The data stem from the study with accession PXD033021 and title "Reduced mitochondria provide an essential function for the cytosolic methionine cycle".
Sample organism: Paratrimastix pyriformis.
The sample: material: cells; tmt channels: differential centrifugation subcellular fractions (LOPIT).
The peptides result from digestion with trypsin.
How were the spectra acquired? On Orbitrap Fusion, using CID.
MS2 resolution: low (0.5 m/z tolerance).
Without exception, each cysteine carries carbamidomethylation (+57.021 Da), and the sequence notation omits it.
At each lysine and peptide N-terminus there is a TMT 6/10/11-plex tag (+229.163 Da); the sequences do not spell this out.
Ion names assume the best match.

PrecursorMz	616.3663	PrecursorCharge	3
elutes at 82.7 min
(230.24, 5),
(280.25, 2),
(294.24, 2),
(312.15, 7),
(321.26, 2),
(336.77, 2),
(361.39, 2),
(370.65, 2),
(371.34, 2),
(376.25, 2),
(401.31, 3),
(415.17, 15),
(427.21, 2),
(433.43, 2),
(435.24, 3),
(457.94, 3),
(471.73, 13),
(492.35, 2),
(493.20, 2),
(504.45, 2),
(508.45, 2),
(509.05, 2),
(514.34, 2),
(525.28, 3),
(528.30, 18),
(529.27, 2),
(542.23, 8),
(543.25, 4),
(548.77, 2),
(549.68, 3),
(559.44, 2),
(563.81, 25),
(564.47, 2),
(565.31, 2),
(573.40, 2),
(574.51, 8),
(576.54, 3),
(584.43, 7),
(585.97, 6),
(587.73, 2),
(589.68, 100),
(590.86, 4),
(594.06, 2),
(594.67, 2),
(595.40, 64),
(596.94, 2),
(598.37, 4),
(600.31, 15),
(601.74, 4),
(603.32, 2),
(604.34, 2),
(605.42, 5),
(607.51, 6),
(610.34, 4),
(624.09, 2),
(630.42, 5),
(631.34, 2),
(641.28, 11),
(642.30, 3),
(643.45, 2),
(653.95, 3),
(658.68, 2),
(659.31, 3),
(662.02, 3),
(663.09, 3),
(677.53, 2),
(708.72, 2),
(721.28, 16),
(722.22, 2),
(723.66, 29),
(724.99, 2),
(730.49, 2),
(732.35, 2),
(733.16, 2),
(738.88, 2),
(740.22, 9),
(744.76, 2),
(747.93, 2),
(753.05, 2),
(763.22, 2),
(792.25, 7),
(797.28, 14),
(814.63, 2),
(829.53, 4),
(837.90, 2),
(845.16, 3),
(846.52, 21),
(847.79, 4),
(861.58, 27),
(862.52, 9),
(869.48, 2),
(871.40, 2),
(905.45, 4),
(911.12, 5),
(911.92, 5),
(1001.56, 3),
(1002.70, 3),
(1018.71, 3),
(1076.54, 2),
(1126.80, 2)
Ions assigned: 721.28 [y6]; 361.39 [y6 2+]; 792.25 [y7]; 905.45 [y8]; 574.51 [y10 2+]; 829.53 [b3]; 415.17 [b3 2+]; 471.73 [b4 2+]; 528.30 [b5 2+]; 563.81 [b6 2+]; 663.09 [b8 2+]; 722.22 [y6 iso1]
ID: KIEILAPTSTCR
Assignment confidence: 0.99
Modifications: only the fixed ones
Formula: C75[13C]8H145N19[15N]2O23S
Calculated monoisotopic mass: 1846.0752 Da
Matched intensity: 18%
Protein match: Ribonucleases P/MRP protein subunit RPP40 (PAPYR_2022, A0ABQ8URI4)
Location: 20-31
Protein's organism: Paratrimastix pyriformis
Observed mass: 1846.077 Da
Order not shown by the fragments: K1-I2, P7-T8, S9-R12